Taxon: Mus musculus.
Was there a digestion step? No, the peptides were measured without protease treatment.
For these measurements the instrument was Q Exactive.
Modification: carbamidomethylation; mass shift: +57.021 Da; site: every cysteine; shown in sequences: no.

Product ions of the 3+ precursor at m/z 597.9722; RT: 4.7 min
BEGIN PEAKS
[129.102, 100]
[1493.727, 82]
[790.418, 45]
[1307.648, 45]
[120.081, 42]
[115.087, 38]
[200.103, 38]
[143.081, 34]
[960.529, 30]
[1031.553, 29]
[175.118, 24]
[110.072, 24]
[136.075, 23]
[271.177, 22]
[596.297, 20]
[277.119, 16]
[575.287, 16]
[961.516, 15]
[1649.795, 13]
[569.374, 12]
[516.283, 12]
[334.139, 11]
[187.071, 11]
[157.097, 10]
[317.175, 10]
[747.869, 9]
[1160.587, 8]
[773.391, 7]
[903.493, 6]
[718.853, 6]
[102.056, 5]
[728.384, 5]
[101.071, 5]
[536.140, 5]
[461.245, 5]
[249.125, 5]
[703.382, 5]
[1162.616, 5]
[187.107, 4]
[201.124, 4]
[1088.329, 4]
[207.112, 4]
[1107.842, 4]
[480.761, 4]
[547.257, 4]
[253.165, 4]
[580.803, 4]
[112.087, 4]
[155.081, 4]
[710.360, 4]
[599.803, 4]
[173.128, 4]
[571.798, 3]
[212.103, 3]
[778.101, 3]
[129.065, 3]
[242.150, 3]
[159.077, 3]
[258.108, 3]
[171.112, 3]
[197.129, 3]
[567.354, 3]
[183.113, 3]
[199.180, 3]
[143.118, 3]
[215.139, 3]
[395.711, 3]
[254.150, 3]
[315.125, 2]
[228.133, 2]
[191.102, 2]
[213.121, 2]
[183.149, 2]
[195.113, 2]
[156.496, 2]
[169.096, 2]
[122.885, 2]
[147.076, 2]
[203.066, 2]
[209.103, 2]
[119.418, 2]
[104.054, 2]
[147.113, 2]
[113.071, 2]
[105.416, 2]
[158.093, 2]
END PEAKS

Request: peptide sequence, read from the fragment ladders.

The 3+ precursor at m/z 597.9722 corresponds to a neutral mass of 1790.895 Da.

From a start of water plus a proton (19.018), the y ions read from the C-terminal end:
y1 175.118: +156.100 = R
y? 461.245: +286.127 = an unresolved gap
y? 575.287: +114.042 = N
y? 703.382: +128.095 = K
y? 790.418: +87.036 = S
y? 903.493: +113.075 = L/I
y? 960.529: +57.036 = G
y? 1031.553: +71.024 = A
y? 1160.587: +129.034 = E
y? 1307.648: +147.061 = F
y? 1493.727: +186.079 = a gap that may be W, or A + D, or E + G (this step gives no order)
Delta mass, final y ion to intact peptide (MH+): 298.18 = an unresolved gap

Beginning at a proton (1.007), read the b ions from the N-terminus:
b2 143.081: +142.074 = tentatively A + A
b3 200.103: +57.022 = G

Given the precursor mass, the b ion at 200.103 and the y ion at 1493.727 break bonds that are 99.08 apart: V

Together the steps give (142.074 Da)GV(186.079 Da)FEAGLSKN(286.127 Da)R, with each open stretch written as its mass. L is written for L/I.

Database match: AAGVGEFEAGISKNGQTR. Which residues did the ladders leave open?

142.074 = AA (calculated 142.074)
186.079 = GE (calculated 186.064)
286.127 = GQT (calculated 286.128)
The whole peptide comes to 1790.891 Da, against 1790.895 measured.

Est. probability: 0.99
Ions assigned:
101.071,immonium Q
102.056,immonium E
112.087,immonium R-NH3
115.087,a2
120.081,immonium F
129.065,int(AG)
129.102,int(GV-CO)
143.081,b2
143.118,int(GI-CO)
157.097,int(GV)
158.093,y1-NH3
159.077,int(GE-CO)
171.112,int(GI)
173.128,int(IS-CO)
175.118,y1
183.113,int(IS-H2O)
187.071,int(GE)
200.103,b3
201.124,int(IS)
228.133,int(AGV)
242.150,int(AGI)
249.125,int(EF-CO)
258.108,int(EAG)
277.119,int(EF)
334.139,int(GEF)
395.711,y7 2+
461.245,y4
480.761,y9 2+
516.283,y10 2+
571.798,y11-H2O 2+
575.287,y5
580.803,y11 2+
703.382,y6
718.853,y13 2+
773.391,y7-NH3
790.418,y7
903.493,y8
960.529,y9
1031.553,y10
1160.587,y11
1307.648,y12
1493.727,y14